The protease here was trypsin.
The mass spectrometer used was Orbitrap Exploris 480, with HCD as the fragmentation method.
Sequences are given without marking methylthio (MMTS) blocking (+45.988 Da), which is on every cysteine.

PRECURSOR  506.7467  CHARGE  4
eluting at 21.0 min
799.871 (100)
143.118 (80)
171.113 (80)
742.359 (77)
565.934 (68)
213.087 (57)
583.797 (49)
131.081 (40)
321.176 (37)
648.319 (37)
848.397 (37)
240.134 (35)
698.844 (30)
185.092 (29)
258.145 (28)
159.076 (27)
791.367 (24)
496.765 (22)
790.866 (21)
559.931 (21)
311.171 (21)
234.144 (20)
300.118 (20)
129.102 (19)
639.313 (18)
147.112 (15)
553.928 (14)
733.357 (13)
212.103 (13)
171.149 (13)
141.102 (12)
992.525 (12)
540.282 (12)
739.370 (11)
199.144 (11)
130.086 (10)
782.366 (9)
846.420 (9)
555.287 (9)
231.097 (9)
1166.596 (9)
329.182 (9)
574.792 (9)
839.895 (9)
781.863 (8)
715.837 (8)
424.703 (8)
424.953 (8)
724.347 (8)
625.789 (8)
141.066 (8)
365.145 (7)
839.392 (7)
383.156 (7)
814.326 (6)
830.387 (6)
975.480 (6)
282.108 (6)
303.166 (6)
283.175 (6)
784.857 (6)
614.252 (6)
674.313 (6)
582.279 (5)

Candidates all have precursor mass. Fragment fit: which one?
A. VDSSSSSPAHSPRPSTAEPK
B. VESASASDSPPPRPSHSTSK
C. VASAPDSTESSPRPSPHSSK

Answer: C (VASAPDSTESSPRPSPHSSK). How many b and y ions match? 2 for A, 3 for B and 19 for C.

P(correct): 99%
Labelled peaks:
y1+	147.112
y2+	234.144
y3+	321.176
y5+	555.287
y7+	739.370
y9+	992.525
y9++	496.765
y10++	540.282
y11+	1166.596
y11++	583.797
y12++	648.319
y13++	698.844
y14++	742.359
y15++	799.871
y16++	848.397
y16+++	565.934
b2+	171.113
b3+	258.145
b4+	329.182
y1-H2O+	129.102
y1-NH3+	130.086
y3-H2O+	303.166
y11-H2O++	574.792
y12-H2O++	639.313
y14-H2O++	733.357
y15-H2O++	790.866
y16-H2O++	839.392
b3-H2O+	240.134
b4-H2O+	311.171
a2+	143.118
int AS-CO	131.081
int AS-H2O	141.066
int AS	159.076
int SP	185.092
int PD	213.087
int TE	231.097
int PDS-H2O	282.108
int PDS	300.118
y15-H2O++ M+1	791.367
y16-H2O++ M+1	839.895